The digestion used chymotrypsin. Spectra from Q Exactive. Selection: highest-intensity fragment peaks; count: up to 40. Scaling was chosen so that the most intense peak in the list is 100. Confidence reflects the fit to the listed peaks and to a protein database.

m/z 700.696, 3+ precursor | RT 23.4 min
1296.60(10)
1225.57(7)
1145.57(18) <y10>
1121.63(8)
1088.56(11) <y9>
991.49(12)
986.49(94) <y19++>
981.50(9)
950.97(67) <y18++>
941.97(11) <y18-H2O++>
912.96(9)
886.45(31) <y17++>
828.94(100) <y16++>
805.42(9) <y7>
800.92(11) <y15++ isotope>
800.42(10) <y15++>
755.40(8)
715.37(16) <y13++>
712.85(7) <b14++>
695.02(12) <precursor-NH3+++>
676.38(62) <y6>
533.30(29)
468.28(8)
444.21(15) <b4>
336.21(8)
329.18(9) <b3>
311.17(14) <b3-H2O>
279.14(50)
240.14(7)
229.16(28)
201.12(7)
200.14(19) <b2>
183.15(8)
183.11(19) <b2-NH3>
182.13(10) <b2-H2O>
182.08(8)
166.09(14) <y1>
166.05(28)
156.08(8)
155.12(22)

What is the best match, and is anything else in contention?
KAEDGGIGARGPWEPVRTGF [99%]